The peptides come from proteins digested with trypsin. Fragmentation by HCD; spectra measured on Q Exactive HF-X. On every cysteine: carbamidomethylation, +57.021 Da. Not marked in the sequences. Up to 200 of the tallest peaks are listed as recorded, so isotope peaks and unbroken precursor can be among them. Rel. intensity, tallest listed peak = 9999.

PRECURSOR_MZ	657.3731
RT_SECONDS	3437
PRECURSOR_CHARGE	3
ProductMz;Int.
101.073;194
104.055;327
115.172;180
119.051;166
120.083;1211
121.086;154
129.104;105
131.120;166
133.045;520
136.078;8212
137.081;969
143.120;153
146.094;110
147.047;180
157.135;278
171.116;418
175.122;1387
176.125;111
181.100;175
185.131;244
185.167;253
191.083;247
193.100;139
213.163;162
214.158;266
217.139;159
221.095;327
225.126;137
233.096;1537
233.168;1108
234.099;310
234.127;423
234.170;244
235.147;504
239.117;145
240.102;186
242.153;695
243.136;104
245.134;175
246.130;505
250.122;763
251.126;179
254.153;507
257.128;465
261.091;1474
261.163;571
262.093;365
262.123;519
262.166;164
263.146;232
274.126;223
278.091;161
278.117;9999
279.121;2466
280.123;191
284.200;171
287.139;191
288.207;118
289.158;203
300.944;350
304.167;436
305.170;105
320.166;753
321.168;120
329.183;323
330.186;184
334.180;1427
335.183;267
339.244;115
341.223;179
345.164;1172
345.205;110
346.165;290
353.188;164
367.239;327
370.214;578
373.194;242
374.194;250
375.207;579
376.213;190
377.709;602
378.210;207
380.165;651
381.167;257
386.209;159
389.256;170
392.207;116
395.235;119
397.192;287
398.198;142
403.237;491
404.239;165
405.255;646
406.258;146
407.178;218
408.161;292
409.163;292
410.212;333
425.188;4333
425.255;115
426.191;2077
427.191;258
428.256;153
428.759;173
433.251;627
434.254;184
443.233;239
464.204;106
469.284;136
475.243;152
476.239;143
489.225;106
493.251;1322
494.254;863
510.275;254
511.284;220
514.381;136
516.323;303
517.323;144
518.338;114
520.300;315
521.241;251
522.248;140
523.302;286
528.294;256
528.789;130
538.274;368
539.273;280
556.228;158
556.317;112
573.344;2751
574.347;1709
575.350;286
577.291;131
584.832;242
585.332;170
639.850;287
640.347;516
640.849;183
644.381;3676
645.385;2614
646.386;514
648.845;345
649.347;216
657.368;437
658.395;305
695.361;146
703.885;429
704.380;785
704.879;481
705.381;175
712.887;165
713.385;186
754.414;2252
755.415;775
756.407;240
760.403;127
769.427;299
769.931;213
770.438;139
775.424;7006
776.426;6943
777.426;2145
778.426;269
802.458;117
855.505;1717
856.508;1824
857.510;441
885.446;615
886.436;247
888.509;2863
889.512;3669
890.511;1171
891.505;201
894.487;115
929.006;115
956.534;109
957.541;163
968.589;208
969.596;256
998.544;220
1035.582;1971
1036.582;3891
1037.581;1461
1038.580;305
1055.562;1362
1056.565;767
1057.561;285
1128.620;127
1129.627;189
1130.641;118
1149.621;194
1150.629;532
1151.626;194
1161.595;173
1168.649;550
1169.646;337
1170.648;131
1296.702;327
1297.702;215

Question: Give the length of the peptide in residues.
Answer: The peptide is 17 residues long.

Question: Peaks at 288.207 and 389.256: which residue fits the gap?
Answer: Observed difference: 101.049. Matching residue: threonine (T). Residue mass: 101.048.

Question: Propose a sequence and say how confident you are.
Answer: IGYVIQQIGLMPHMTIR
Match probability: 99%
Lower-ranked matches: none found

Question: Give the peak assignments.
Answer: imm. Q at 101.073; imm. M at 104.055; imm. Y at 136.078; imm. Y isotope at 137.081; a2 at 143.120; b2 at 171.116; y1 at 175.122; y1 isotope at 176.125; internal IGL at 284.200; y2 at 288.207; internal GYV at 320.166; internal GYV isotope at 321.168; y5^2+ at 329.183; b3 at 334.180; b3 isotope at 335.183; internal VIQ at 341.223; internal IQQ at 370.214; y6^2+ at 377.709; y6^2+ isotope at 378.210; y3 at 389.256; a4 at 405.255; a4 isotope at 406.258; b4 at 433.251; b4 isotope at 434.254; y7^2+ at 443.233; internal VIQQ at 469.284; y4 at 520.300; y9^2+ at 528.294; y10^2+ at 584.832; y10^2+ isotope at 585.332; y11-H2O^2+ at 639.850; y11-NH3^2+ at 640.347; y11-NH3^2+ isotope at 640.849; parent^3+ at 657.368; y12-H2O^2+ at 703.885; y12-NH3^2+ at 704.380; y12-NH3^2+ isotope at 704.879; y12-NH3^2+ 2nd isotope at 705.381; y12^2+ at 712.887; y12^2+ isotope at 713.385; y6 at 754.414; y6 isotope at 755.415; y13^2+ at 769.427; y13^2+ isotope at 769.931; y13^2+ 2nd isotope at 770.438; b7 at 802.458; y7 at 885.446; y16^2+ at 929.006; y8 at 998.544; y9 at 1055.562; y9 isotope at 1056.565; y9 2nd isotope at 1057.561; y10-H2O at 1150.629; y10-H2O isotope at 1151.626; y10 at 1168.649; y10 isotope at 1169.646; y10 2nd isotope at 1170.648; y11 at 1296.702; y11 isotope at 1297.702
Apparently also in the isolation window: YNFIMAGLVER, 2+, precursor 656.85. Ions: b2 at 278.117; y2 at 304.167; y3 at 403.237; b3 at 425.188; y4 at 516.323; b4 at 538.274; y5 at 573.344; y6 at 644.381; y7 at 775.424; y8 at 888.509; y9 at 1035.582; y10 at 1149.621